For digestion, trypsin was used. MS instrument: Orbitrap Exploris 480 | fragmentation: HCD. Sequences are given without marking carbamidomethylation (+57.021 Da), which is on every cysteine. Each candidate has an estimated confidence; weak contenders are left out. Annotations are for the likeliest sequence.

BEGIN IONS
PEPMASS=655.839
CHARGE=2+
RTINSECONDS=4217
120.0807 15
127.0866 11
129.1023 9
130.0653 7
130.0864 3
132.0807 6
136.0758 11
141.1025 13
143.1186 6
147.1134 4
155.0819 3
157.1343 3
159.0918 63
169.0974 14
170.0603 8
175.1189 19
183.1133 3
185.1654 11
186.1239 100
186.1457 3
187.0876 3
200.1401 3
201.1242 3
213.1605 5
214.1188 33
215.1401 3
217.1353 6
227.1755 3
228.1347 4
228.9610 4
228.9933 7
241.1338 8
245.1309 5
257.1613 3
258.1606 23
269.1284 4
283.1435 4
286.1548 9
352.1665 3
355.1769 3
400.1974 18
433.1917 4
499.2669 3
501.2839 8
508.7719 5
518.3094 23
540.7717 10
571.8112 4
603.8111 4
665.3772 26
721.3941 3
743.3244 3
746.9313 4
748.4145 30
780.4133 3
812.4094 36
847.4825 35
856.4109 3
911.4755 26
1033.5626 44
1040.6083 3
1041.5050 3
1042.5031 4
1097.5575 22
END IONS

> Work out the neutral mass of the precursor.
In daltons, 1309.663, from (m/z − 1.00728) × 2.

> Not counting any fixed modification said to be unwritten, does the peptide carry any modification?
Yes. To be listed: oxidation on M5.

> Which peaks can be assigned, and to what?
175.1189,y1 +R
518.3094,y4 +PFV
665.3772,y5 +F
812.4094,y6 +M[+15.9949]
911.4755,y7 +V
1097.5575,y8 +W
214.1188,b2 +NV
400.1974,b3 +W
499.2669,b4 +V
257.1613,y2-NH3
501.2839,y4-NH3
748.4145,y6-CH4SO
847.4825,y7-CH4SO
1033.5626,y8-CH4SO
540.7717,y8-NH3++
186.1239,a2
258.1606,int. VW-CO
286.1548,int. VW
433.1917,int. WVM[+15.9949]
120.0807,Imm-F
159.0918,Imm-W

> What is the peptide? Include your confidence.
#1 NVWVM[+15.9949]FPFVR (secure, 99%)

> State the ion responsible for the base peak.
m/z 186.1239 is assigned as a2, that is, the first 2 residues (NV), charge 1+, minus CO.